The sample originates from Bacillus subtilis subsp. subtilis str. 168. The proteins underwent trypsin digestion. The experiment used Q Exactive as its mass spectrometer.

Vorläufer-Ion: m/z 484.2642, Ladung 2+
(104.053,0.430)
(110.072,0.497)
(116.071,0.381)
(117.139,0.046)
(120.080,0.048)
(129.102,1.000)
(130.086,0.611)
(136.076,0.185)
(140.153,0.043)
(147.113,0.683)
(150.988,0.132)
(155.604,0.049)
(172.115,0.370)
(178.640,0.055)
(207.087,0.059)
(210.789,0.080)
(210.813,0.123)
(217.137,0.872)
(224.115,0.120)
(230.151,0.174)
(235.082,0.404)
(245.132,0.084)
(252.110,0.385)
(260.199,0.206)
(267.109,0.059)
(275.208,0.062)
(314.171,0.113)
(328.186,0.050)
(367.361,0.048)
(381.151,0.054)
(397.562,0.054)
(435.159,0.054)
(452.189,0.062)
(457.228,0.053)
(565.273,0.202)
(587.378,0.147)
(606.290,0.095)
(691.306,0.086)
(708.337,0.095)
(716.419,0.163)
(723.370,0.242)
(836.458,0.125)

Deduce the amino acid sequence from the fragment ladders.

A neutral mass of 966.514 Da follows from the precursor at m/z 484.2642 with charge 2+.

Start at 19.018 (water plus a proton) and follow the y series from the C-terminus:
y1 147.113: +128.095 = K
y2 260.199: +113.086 = L/I
y? 587.378: +327.179 = an unread stretch
y? 716.419: +129.041 = E
What is left from the last y ion to MH+: 251.10 = a gap that could be H + N

b ladder (N-terminus first), start = proton (1.007):
b2 252.110: +251.103 = a gap that could be H + N
b3 381.151: +129.041 = E
b4 452.189: +71.038 = A
b5 565.273: +113.084 = L/I
b6 708.337: +143.064 = E(+14.02)
The whole peptide (MH+ - H2O) lies 241.17 above the last b ion, matching a gap that could be K + L/I

That gives <251.103>EALE(me)LK; these steps do not settle the rest. I and L are not distinguished.

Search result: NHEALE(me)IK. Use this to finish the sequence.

251.103 = NH (calculated 251.102)
Peptide mass: 966.513 Da (calculated).

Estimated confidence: 0.90
Matched peaks: 110.072 H immonium; 129.102 y1-H2O; 130.086 y1-NH3; 147.113 y1; 224.115 a2; 235.082 b2-NH3; 252.110 b2; 260.199 y2; 267.109 int HE; 314.171 int EAL; 328.186 int ALE(me); 381.151 b3; 435.159 b4-NH3; 452.189 b4; 457.228 int EALE(me); 565.273 b5; 587.378 y5; 691.306 b6-NH3; 708.337 b6; 716.419 y6; 836.458 y7-NH3